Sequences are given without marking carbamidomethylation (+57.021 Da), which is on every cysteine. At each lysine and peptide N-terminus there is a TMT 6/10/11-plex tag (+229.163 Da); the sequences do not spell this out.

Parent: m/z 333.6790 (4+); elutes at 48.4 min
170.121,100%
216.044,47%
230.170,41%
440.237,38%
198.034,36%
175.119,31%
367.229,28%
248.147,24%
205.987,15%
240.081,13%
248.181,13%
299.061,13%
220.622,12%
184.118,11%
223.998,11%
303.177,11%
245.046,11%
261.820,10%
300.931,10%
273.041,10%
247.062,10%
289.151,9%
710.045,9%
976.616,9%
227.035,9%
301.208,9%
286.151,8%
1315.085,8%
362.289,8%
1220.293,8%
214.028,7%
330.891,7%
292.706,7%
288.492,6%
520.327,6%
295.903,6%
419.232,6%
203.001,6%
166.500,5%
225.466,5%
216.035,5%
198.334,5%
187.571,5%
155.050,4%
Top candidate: HQM(+15.99)LHHQR
Est. probability: 0.99
PTMs: oxidation on M3
Mass error: -0.8 ppm
Cleavages seen: 6 of 7
Organism: Homo sapiens
Order not fixed by the main ion series: M3-L4
Ion assignments:
* 175.12 = y1 +R
* 303.18 = y2 +Q
* 440.24 = y3 +H
* 220.62 = y3++
* 289.15 = y4++ +H
* 367.23 = b1 +H
* 184.12 = b1++
* 248.15 = b2++ +Q
* 286.15 = y2-NH3
* 230.17 = tag ion

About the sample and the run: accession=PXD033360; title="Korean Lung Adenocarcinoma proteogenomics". Source organism: Homo sapiens. Sample conditions: material: lung tissue; clinical group: never-smoker lung adenocarcinoma without EGFR or ALK alteration; extract: tryptic peptides, high-pH reversed-phase fraction, global proteome; fraction: 18. For digestion, trypsin was used. MS/MS on Q Exactive, fragmentation by HCD.